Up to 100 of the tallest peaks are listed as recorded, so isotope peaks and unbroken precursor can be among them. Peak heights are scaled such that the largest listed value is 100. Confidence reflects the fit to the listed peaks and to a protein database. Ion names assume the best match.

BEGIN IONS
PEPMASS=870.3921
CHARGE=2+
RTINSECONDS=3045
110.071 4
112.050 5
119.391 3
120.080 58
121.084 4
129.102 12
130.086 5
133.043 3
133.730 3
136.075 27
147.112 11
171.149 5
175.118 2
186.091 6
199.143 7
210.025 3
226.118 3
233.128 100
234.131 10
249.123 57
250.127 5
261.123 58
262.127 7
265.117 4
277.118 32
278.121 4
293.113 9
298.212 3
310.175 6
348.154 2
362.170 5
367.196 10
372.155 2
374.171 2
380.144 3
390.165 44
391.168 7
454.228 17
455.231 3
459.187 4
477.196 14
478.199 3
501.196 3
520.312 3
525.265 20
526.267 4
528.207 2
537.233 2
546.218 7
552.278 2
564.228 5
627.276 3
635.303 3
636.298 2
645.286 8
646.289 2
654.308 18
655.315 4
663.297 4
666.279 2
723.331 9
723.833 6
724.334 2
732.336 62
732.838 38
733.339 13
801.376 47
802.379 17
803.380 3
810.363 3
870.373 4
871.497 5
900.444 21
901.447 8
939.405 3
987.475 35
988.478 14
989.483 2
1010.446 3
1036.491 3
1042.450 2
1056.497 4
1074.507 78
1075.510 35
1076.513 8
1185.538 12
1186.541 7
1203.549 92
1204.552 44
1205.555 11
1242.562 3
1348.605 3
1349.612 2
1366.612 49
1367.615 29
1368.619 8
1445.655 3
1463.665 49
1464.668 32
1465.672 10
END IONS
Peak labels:
mz,ion
120.08,F immonium
121.08,F immonium isotope
129.10,y1-H2O
130.09,y1-NH3
136.08,Y immonium
147.11,y1
233.13,internal PY-CO
234.13,internal PY-CO isotope
249.12,a2
250.13,a2 isotope
261.12,internal PY
262.13,internal PY isotope
265.12,internal YE-CO
277.12,b2
278.12,b2 isotope
293.11,internal YE
310.18,y2
348.15,internal FEA
367.20,y3
372.16,internal EPY-H2O
374.17,b3
380.14,internal YES
390.17,internal EPY
391.17,internal EPY isotope
454.23,y4
455.23,y4 isotope
477.20,internal PYES
478.20,internal PYES isotope
525.27,y5
526.27,y5 isotope
537.23,b4
564.23,internal PYESS
636.30,y6-H2O
654.31,y6
655.32,y6 isotope
663.30,internal PYESSV
666.28,b5
723.33,y13-H2O++
723.83,y13-H2O++ isotope
724.33,y13-H2O++ 2nd isotope
732.34,y13++
732.84,y13++ isotope
733.34,y13++ 2nd isotope
801.38,y7
802.38,y7 isotope
803.38,y7 2nd isotope
900.44,y8
901.45,y8 isotope
939.41,b8
987.48,y9
988.48,y9 isotope
989.48,y9 2nd isotope
1056.50,y10-H2O
1074.51,y10
1075.51,y10 isotope
1076.51,y10 2nd isotope
1185.54,y11-H2O
1186.54,y11-H2O isotope
1203.55,y11
1204.55,y11 isotope
1205.56,y11 2nd isotope
1348.61,y12-H2O
1349.61,y12-H2O isotope
1366.61,y12
1367.62,y12 isotope
1368.62,y12 2nd isotope
1445.66,y13-H2O
1463.67,y13
1464.67,y13 isotope
1465.67,y13 2nd isotope
Shortlist: {"FEPYESSVFEASGYK": "confident, 99%"}
Modifications: none
Error: -1.7 ppm
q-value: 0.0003
Observed mass: 1738.770 Da
Stretches of unproven order: F1-E2

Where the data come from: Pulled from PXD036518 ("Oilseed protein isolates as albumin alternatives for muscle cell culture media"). Sample conditions: organism: Brassica napus; material: rapeseed protein isolate; extract: alkaline extraction, acid precipitation, soluble at pH 7.2, ultrafiltration 3 kDa. The digest was prepared with trypsin. Instrument used: Orbitrap Exploris 480. Fragmentation used: HCD.